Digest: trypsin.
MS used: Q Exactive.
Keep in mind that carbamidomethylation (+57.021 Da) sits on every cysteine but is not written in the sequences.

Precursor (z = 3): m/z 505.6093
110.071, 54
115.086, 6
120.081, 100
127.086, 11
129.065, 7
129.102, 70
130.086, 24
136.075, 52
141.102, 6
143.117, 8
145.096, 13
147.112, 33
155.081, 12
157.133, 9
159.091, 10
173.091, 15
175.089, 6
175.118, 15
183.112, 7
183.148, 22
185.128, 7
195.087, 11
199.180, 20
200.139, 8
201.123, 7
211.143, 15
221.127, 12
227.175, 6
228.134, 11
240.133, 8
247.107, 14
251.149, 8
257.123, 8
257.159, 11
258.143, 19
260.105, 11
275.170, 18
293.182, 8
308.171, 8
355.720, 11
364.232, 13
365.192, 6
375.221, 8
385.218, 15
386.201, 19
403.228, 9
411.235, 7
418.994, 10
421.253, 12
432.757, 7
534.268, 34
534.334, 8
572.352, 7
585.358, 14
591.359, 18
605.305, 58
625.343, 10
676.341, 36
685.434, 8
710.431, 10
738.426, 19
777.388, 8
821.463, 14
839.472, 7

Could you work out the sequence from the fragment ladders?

Precursor m/z = 505.6093, charge = 3+, neutral mass = 1513.806 Da.

y series, C-terminal residue first, counted from water plus a proton (19.018):
y1 147.112: +128.094 = K
y2 275.170: +128.058 = Q
y3 403.228: +128.058 = Q
y4 534.268: +131.040 = M
y5 605.305: +71.037 = A
y6 676.341: +71.036 = A
y7 777.388: +101.047 = T
Taking the last y ion from MH+ leaves 737.43 = unidentified residues

Starting from a proton (1.007), the b series reads from the N-terminus:
b2 227.175: +226.168 = tentatively L/I + L/I
b3 364.232: +137.057 = H
b4 421.253: +57.021 = G
b5 534.334: +113.081 = L/I
b6 591.359: +57.025 = G
b7 738.426: +147.067 = F
b8 839.472: +101.046 = T

These singly charged ions give only part of the sequence: {226.168}HGLGFTAAMQQK. Mass does not tell L from I, so L stands for either.

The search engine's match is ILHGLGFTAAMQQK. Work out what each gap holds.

226.168 Da is IL, whose residues add up to 226.168.
Peptide mass: 1513.808 Da (calculated).

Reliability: 99%
Explained peaks: 110.071 H immonium | 120.081 F immonium | 129.102 y1-H2O+ | 130.086 y1-NH3+ | 145.096 internal TA-CO | 147.112 y1+ | 155.081 internal TA-H2O | 173.091 internal TA | 195.087 internal HG | 199.180 a2+ | 227.175 b2+ | 228.134 internal GLG | 251.149 internal LH | 257.123 internal QQ | 257.159 y2-H2O+ | 258.143 y2-NH3+ | 260.105 internal MQ | 275.170 y2+ | 308.171 internal LHG | 364.232 b3+ | 365.192 internal HGLG | 385.218 y3-H2O+ | 386.201 y3-NH3+ | 403.228 y3+ | 411.235 b8-H2O++ | 421.253 b4+ | 534.268 y4+ | 534.334 b5+ | 591.359 b6+ | 605.305 y5+ | 676.341 y6+ | 710.431 a7+ | 738.426 b7+ | 777.388 y7+ | 821.463 b8-H2O+ | 839.472 b8+